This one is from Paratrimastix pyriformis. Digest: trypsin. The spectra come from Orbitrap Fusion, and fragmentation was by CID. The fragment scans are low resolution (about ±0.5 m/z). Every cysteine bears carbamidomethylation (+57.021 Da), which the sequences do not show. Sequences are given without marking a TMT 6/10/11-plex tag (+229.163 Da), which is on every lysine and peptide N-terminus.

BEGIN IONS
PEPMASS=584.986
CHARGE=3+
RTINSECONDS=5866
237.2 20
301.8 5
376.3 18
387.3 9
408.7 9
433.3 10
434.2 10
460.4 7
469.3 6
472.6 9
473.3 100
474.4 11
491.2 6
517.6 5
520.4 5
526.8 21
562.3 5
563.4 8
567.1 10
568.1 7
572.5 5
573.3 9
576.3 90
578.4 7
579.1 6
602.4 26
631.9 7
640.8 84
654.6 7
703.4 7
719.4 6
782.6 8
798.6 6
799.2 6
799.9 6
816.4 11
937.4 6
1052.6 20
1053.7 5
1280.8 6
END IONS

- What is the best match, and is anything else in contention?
  SLGSESFDVEPK
Confidence: very strong, 99%

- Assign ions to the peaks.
  237.2 -> y2²⁺, 301.8 -> y3²⁺, 376.3 -> y1, 408.7 -> y5²⁺, 460.4 -> b7-H2O²⁺, 473.3 -> y2, 474.4 -> y2 M+1, 526.8 -> b8²⁺, 576.3 -> b9²⁺, 602.4 -> y3, 631.9 -> b10-H2O²⁺, 640.8 -> b10²⁺, 703.4 -> b5, 798.6 -> y5-H2O, 816.4 -> y5, 937.4 -> b7, 1052.6 -> b8, 1053.7 -> b8 M+1, 1280.8 -> b10